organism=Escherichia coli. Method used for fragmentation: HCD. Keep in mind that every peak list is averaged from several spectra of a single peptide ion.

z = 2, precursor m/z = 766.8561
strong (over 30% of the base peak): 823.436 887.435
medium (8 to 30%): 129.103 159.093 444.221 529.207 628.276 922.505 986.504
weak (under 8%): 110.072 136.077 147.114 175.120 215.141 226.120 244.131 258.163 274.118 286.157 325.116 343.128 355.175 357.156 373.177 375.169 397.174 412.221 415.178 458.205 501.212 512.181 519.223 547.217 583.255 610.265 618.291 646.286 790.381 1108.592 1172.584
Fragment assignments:
175.120	y1
790.381	y6
887.435	y7
444.221	y7^2
986.504	y8
1172.584	y9
547.217	b5
646.286	b6
286.157	y2-H2O
823.436	y7-CH4SO
412.221	y7-CH4SO^2
922.505	y8-CH4SO
1108.592	y9-CH4SO
343.128	b4-H2O
529.207	b5-H2O
628.276	b6-H2O
519.223	a5
618.291	a6
274.118	internal-SW
357.156	internal-TSW-H2O
375.169	internal-TSW
159.093	W immonium
Top candidate: GDTSWVPPEM(ox)IER [probable]
PTMs: oxidation on M10; Chemical formula: C66H101N17O23S; Calculated mass: 1531.6977 Da; Protein: Ferrienterobactin receptor (fepA, P05825); Location: 131-143; Organism: Escherichia coli; Stretches of unproven order: G1-S4, P8-E12